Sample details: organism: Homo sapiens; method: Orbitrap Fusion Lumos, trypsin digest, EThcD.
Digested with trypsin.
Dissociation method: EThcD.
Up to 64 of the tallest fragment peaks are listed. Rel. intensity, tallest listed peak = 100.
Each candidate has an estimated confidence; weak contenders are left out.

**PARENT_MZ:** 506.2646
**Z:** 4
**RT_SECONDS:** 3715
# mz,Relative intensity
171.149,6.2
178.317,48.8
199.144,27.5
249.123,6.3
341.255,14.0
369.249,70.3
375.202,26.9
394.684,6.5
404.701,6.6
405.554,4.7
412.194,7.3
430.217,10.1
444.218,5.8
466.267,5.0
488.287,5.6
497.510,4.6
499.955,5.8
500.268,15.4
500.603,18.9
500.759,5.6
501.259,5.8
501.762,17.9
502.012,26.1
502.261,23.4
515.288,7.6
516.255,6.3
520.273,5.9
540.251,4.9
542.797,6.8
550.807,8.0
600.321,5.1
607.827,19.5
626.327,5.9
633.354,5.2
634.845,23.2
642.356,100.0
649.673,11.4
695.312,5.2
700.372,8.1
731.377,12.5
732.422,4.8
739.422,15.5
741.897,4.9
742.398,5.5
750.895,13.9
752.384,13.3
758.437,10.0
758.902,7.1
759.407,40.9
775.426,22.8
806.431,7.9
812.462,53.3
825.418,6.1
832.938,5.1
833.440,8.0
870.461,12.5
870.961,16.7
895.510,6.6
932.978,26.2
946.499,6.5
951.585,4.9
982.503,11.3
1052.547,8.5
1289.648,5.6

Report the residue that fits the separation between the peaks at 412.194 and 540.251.
The peaks are 128.057 apart, matching glutamine (Q) with residue mass 128.059.

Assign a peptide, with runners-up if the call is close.
* EHQQTALNAVAAGLKDAER, 99%

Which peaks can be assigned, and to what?
375.202 → y3+
404.701 → b7++
405.554 → y12+++
412.194 → c3+
501.762 → precursor-H2O++++
502.012 → precursor-NH3++++
502.261 → precursor-NH3++++ isotope
515.288 → y10++
540.251 → c4+
542.797 → z11++
550.807 → y11++
607.827 → y12++
626.327 → c12++
695.312 → b6+
741.897 → y15-NH3++
742.398 → z15++
775.426 → c15++
806.431 → z16++
825.418 → c7+
832.938 → c16++
833.440 → c16++ isotope
870.461 → z17++
870.961 → z17++ isotope
932.978 → c18++

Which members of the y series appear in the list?
y3, y10, y11 and y12.

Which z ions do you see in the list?
z11, z15, z16 and z17.

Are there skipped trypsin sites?
Cleavage did not occur after K15; the total is 1.